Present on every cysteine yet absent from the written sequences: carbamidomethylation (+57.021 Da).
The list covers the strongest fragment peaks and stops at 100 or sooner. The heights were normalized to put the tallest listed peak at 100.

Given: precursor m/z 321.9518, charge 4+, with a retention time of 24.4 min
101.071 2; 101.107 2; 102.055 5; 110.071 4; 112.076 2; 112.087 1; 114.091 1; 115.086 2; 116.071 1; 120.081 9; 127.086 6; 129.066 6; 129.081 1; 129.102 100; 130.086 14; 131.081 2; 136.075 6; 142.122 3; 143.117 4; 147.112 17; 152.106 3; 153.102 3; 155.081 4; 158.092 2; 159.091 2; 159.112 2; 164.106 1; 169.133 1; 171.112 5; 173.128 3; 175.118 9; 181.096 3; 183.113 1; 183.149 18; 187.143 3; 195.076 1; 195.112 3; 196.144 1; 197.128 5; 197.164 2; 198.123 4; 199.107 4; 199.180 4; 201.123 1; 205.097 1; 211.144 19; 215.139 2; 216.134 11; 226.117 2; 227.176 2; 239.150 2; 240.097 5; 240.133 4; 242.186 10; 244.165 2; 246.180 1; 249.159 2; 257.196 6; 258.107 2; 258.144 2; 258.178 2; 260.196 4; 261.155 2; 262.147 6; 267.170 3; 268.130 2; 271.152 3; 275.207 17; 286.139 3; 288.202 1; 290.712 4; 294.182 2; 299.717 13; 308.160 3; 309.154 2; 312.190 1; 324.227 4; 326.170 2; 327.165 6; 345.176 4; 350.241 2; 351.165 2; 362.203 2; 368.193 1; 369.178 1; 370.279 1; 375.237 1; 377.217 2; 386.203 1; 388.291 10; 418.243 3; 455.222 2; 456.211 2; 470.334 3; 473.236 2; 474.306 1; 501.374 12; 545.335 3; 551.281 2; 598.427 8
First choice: SKEQLTPLIKK
Conf.: 99%
Also possible: none close
PTMs: none
Elemental formula: C58H105N15O17
Theoretical neutral mass: 1283.7813 Da
Precursor error: -2.5 ppm
Matched intensity: 52%
From protein: Apolipoprotein A-II (APOA2, P02652)
Precursor neutral mass: 1283.778 Da
Order taken from the database: S1-K2
Annotation: 101.07 Q immonium, 101.11 K immonium, 102.06 E immonium, 129.10 y1-H2O, 130.09 y1-NH3, 147.11 y1, 198.12 b2-H2O, 199.11 b2-NH3, 216.13 b2, 257.20 y2-H2O, 258.18 y2-NH3, 275.21 y2, 294.18 internal LTP-H2O, 299.72 y5++, 312.19 internal LTP, 324.23 internal PLI, 327.17 b3-H2O, 345.18 b3, 350.24 y6++, 368.19 internal KEQ-H2O, 370.28 y3-H2O, 386.20 internal KEQ, 388.29 y3, 455.22 b4-H2O, 456.21 b4-NH3, 473.24 b4, 501.37 y4, 598.43 y5

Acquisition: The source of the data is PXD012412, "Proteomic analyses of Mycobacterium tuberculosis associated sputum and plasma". The study's record names Mycobacterium tuberculosis and Homo sapiens. The sample: material: blood plasma; extract: FASP tryptic digest. Protease used: trypsin. Instrument = Q Exactive; fragmentation = HCD.